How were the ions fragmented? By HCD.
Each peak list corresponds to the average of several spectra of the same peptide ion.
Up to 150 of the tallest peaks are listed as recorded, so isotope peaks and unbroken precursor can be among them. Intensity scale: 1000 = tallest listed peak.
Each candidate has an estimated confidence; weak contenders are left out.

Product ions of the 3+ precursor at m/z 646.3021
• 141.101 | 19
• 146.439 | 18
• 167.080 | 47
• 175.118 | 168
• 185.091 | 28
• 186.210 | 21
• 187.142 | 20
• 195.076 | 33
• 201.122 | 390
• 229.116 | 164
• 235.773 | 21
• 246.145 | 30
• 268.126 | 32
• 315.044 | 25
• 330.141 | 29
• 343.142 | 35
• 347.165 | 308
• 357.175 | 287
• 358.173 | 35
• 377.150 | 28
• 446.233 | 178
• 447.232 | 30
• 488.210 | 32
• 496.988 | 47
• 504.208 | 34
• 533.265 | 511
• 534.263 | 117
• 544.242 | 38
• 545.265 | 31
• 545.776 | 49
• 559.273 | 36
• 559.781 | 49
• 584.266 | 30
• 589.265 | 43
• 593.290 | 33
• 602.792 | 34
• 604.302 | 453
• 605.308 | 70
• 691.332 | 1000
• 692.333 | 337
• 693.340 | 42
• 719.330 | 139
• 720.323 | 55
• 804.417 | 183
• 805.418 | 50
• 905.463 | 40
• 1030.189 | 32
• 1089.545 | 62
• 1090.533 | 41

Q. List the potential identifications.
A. DIQM[+43.9898]TQSPSTLSASVGDR, probability 99%

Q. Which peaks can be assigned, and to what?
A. 167.080: SP-H2O internal | 175.118: y1 | 185.091: SP internal | 201.122: a2 | 229.116: b2 | 330.141: y3-NH3 | 347.165: y3 | 357.175: b3 | 358.173: b3 isotope | 446.233: y4 | 447.232: y4 isotope | 533.265: y5 | 534.263: y5 isotope | 604.302: y6 | 605.308: y6 isotope | 691.332: y7 | 692.333: y7 isotope | 693.340: y7 2nd isotope | 804.417: y8 | 805.418: y8 isotope | 905.463: y9 | 1089.545: y11 | 1090.533: y11 isotope

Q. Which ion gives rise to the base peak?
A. Ion: y7. m/z: 691.332. Corresponds to the last 7 residues (SASVGDR), charge 1+.